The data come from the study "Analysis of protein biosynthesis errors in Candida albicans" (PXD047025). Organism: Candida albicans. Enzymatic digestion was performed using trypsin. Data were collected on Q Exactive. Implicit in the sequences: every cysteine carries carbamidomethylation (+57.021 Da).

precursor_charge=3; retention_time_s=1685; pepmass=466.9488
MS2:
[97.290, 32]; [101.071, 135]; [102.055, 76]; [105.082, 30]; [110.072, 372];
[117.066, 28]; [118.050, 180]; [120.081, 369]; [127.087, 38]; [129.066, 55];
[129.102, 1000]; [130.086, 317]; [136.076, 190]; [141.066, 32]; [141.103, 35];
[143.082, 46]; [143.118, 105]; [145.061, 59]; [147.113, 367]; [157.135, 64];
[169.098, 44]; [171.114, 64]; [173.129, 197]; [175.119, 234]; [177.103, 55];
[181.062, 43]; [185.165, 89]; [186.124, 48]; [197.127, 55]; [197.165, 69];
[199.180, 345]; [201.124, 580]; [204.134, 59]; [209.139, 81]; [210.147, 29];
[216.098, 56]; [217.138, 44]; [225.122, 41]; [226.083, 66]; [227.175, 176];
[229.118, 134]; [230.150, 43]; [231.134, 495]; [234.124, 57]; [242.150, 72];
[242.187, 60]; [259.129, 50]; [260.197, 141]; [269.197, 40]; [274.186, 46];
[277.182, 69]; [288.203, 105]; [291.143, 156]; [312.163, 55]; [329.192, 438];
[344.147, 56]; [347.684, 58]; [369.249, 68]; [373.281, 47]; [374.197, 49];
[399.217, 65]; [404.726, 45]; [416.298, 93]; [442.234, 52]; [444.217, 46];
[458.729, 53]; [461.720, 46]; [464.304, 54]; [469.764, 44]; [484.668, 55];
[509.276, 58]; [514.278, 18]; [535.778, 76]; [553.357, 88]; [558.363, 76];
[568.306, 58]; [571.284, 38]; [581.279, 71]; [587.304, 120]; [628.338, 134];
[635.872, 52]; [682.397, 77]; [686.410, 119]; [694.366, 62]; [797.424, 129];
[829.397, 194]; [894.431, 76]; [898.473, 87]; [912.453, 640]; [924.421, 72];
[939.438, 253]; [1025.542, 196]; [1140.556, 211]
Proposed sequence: KLDDLKQNAIIK
Estimated confidence: probable, 90%
PTMs: none | Calculated mass: 1397.8242 Da | Matched intensity: 19% | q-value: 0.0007 | Protein's organism: Candida albicans | Observed mass: 1397.825 Da
Ions assigned: {"y1+": 147.113, "y2+": 260.197, "y3+": 373.281, "y5+": 558.363, "y8++": 464.304, "y11++": 635.872, "b2+": 242.187, "y1-H2O+": 129.102, "y1-NH3+": 130.086, "immonium Q": 101.071}